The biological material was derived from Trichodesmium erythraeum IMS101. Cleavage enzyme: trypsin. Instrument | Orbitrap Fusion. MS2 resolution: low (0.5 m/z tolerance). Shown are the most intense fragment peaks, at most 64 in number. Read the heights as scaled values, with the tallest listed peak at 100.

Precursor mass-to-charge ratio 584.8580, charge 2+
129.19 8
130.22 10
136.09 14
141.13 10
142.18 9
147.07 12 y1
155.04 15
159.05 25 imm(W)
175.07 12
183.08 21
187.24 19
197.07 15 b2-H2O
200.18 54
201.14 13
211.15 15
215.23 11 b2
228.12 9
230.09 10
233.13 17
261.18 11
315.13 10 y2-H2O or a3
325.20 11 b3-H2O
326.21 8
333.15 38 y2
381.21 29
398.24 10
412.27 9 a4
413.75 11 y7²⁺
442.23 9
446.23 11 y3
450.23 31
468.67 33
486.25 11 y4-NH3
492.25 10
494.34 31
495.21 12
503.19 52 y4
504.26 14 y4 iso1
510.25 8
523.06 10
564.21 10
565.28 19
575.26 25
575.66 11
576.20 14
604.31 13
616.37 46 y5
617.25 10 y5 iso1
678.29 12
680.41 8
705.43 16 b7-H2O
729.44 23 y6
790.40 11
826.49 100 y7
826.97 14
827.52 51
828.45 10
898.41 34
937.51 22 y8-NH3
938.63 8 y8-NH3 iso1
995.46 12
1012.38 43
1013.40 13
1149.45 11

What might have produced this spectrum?
ITQPIIGLWK - confident

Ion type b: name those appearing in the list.
b2.

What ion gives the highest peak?
m/z 826.49 corresponds to y7, i.e. the last 7 residues (PIIGLWK), charge 1+.

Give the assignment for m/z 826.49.
The peak at m/z 826.49 is assigned to y7, which represents the last 7 residues (PIIGLWK), charge 1+.

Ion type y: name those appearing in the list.
y1, y2, y3, y4, y5, y6 and y7.